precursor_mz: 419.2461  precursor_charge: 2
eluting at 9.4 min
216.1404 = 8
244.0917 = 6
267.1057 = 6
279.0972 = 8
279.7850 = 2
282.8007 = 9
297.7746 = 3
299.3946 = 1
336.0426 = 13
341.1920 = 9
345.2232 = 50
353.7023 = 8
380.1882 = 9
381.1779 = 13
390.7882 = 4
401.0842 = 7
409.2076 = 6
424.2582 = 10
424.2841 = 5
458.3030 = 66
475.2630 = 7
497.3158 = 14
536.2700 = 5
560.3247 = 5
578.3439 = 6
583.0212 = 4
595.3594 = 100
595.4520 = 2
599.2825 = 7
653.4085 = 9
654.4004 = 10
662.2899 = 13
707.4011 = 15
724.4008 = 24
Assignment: IEHLAVR (probable)
PTMs: none | Molecular formula: C37H64N12O10 | Calculated mass: 836.4868 Da | Precursor mass error: -11.0 ppm | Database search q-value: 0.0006 | Protein match: E3 SUMO-protein ligase RanBP2 (RANBP2, P48820) | Position in protein: 281-287 | Species: Bos taurus
Fragment annotation: y5 = 595.36 | y4 = 458.30 | y3 = 345.22 | y6 = 724.40 | b3 = 380.19 | y6-H2O++ = 353.70 | b4-H2O = 475.26 | int EH = 267.11

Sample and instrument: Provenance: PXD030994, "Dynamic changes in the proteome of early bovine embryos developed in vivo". Biological source: Bos taurus. Embryo pools lysed, reduced, alkylated and Trypsin/LysC digested with PreOmics iST kit; one embryo-equivalent (~300 ng) on Aurora C18 nanoLC column, 120 min gradient, timsTOF Pro DDA-PASEF; spectral counting quantification. Sample details: strain: Holstein (donor dams); material: pooled embryos; setting: developed in vivo; time: blastocyst. The peptides come from proteins digested with trypsin. Instrument | timsTOF Pro.